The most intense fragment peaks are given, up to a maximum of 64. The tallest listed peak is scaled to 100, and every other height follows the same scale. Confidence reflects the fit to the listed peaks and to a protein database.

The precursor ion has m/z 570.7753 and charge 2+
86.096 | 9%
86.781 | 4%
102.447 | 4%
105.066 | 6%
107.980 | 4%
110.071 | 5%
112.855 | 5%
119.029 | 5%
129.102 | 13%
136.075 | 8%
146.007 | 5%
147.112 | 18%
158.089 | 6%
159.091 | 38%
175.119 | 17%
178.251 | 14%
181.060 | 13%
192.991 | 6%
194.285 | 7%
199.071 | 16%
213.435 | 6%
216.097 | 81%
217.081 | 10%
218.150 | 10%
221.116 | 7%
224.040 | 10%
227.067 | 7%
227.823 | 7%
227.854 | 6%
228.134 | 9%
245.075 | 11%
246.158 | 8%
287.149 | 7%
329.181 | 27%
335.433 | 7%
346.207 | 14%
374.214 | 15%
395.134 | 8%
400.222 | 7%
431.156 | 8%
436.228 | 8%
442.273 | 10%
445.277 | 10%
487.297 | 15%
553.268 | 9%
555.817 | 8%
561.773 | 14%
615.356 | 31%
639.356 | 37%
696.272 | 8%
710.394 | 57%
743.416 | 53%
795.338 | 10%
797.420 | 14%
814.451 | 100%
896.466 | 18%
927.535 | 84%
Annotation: 710.394 y7, 159.091 imm. W, 639.356 y6, 329.181 y3-NH3, 147.112 y1, 896.466 y8, 561.773 p-H2O^2, 346.207 y3, 129.102 y1-H2O, 245.075 b2, 795.338 b7, 217.081 a2, 445.277 y4, 436.228 int. HVAQ, 696.272 b6, 431.156 b3, 227.067 b2-H2O, 110.071 imm. H
Rank 1: (ac)-DSWAGHVAQK
Estimated probability: 0.65
Observed mass: 1139.536 Da

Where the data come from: Digestion protease: trypsin. Fragmentation = HCD.